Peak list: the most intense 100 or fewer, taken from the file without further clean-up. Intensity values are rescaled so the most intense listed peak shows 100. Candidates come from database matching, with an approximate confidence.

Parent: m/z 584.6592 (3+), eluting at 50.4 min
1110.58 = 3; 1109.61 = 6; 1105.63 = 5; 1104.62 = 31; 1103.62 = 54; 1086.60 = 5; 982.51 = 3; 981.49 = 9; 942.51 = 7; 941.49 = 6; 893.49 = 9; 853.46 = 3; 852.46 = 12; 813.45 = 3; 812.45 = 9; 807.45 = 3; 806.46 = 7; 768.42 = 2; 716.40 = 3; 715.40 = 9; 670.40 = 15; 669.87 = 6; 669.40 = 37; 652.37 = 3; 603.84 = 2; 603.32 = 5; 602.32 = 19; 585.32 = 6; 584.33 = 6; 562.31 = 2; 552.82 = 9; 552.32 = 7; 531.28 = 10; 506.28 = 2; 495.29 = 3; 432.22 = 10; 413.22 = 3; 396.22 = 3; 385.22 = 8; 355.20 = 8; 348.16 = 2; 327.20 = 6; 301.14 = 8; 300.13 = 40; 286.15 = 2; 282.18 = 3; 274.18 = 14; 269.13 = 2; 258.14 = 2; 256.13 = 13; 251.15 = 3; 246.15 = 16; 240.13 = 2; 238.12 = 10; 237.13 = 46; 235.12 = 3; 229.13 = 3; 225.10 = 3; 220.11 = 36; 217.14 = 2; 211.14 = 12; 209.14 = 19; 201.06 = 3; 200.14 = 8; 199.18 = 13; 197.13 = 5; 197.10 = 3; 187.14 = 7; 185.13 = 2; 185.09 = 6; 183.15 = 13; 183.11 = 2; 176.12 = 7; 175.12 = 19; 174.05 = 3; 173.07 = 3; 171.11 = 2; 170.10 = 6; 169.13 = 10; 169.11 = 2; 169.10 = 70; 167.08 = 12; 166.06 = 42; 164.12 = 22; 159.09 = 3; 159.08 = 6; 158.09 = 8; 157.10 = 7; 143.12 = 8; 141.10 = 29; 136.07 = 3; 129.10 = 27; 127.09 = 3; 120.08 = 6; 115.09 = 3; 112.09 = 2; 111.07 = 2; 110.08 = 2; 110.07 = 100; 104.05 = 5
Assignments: 175.12 y1 +R; 274.18 y2 +V; 669.40 y6; 806.46 y7 +H; 893.49 y8 +S; 1103.62 y10 +PL; 552.32 y10²⁺; 237.13 b2 +VH; 158.09 y1-NH3; 652.37 y6-NH3; 1086.60 y10-NH3; 209.14 a2; 282.18 internal-PLA; 300.13 internal-PAM; 396.22 internal-PLAN; 413.22 internal-PAMI; 495.29 internal-PLANV; 104.05 imm(M); 110.07 imm(H); 112.09 imm(R-NH3); 111.07 imm(H) M+1; 301.14 internal-PAM M+1; 552.82 y10²⁺ M+1; 670.40 y6 M+1; 1104.62 y10 M+1; 1105.63 y10 M+2
Best match: VHPAMIPLSHPLANVR (0.90)
Molecular formula: C79H130N24O19S
Mass error: -6.1 ppm
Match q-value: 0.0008
Organism: Streptomyces coelicolor

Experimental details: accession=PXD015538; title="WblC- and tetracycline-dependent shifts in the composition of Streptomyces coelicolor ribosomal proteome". Species: Streptomyces coelicolor A3(2). Recorded for this sample: strain: A3(2); material: 70S ribosome fraction; genotype: wild type; treatment: untreated. Peptides were generated by digestion with trypsin. Fragment spectra were generated by HCD and measured on Q Exactive.